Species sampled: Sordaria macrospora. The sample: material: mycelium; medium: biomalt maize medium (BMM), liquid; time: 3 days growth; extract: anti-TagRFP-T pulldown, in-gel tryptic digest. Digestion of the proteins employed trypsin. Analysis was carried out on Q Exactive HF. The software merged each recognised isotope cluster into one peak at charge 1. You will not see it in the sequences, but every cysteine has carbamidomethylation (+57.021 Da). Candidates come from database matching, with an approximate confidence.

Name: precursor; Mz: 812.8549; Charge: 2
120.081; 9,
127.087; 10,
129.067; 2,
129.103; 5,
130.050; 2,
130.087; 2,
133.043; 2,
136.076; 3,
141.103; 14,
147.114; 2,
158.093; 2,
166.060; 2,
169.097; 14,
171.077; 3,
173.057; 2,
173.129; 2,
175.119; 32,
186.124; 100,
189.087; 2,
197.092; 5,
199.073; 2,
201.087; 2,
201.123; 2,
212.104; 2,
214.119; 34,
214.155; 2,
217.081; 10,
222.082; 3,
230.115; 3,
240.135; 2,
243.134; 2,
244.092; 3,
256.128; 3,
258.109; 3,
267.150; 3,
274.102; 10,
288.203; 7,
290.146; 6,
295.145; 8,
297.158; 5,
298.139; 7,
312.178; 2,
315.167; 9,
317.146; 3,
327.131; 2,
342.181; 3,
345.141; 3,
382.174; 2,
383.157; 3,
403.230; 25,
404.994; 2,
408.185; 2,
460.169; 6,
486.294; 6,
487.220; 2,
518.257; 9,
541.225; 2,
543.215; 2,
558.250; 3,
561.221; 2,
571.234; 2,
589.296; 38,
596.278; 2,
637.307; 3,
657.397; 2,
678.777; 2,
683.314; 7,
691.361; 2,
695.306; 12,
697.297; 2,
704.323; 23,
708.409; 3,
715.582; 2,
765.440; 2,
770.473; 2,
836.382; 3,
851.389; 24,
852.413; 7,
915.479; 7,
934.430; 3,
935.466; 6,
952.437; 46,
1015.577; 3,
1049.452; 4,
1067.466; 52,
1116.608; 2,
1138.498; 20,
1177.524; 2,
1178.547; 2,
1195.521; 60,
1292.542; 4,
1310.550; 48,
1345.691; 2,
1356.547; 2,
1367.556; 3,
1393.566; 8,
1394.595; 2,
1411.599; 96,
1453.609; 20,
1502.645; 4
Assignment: NVTDGADTFDADLDR
Reliability: almost certain
Not ruled out: none
Matched intensity: 75%
Species: Sordaria macrospora
Measured neutral mass: 1623.695 Da
Fragment assignments:
y1: 175.119
y2: 290.146
y3: 403.230
y4: 518.257
y5: 589.296
y6: 704.323
y7: 851.389
y8: 952.437
y9: 1067.466
y10: 1138.498
y11: 1195.521
y12: 1310.550
y13: 1411.599
b2: 214.119
b3: 315.167
b5: 487.220
b6: 558.250
y1-NH3: 158.093
y8-H2O: 934.430
y9-H2O: 1049.452
y11-H2O: 1177.524
y12-H2O: 1292.542
y13-H2O^2: 697.297
b2-NH3: 197.092
b3-H2O: 297.158
b3-NH3: 298.139
b6-NH3: 541.225
a2: 186.124
int. GA: 129.067
int. DG: 173.057
int. VT-CO: 173.129
int. TD-CO: 189.087
int. TD-H2O: 199.073
int. VT: 201.123
int. TD: 217.081
int. DGA: 244.092
int. TDG: 274.102
int. TDGA: 345.141
immonium F: 120.081